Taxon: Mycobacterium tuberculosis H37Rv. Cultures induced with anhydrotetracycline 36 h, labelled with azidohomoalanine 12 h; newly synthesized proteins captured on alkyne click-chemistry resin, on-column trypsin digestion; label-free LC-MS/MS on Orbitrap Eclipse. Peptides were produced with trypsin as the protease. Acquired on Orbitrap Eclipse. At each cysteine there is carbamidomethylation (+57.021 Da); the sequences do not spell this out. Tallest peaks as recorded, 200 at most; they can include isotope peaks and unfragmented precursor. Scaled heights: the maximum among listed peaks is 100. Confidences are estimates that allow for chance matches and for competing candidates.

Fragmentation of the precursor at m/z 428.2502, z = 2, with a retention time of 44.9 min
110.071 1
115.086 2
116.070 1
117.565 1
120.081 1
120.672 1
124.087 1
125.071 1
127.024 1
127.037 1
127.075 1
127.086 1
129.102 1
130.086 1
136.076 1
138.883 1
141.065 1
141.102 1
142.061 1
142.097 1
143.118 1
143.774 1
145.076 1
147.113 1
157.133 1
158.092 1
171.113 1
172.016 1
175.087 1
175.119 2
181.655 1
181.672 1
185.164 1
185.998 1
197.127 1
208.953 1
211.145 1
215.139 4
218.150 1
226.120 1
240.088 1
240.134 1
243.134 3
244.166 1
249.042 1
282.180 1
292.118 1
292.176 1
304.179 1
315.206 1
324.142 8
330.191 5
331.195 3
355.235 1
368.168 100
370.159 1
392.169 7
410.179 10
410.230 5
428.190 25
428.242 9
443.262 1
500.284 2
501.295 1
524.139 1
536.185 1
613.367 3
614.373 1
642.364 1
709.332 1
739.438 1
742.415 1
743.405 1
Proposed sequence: LELGPQAK
Match probability: 0.90
Calculated monoisotopic mass: 854.4862 Da; Precursor mass error: -0.4 ppm; Explained intensity: 8%; Bond coverage: 6 of 7; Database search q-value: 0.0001; Protein match: Probable enoyl-CoA hydratase EchA14 (echA14, P9WNN5); Order taken from the database: P5-Q6
Ion assignments: y1-H2O (129.102), y1-NH3 (130.086), y1 (147.113), a2 (215.139), y2 (218.150), b2 (243.134), y4 (443.262), y5 (500.284), y6 (613.367), y6 isotope (614.373), y7 (742.415)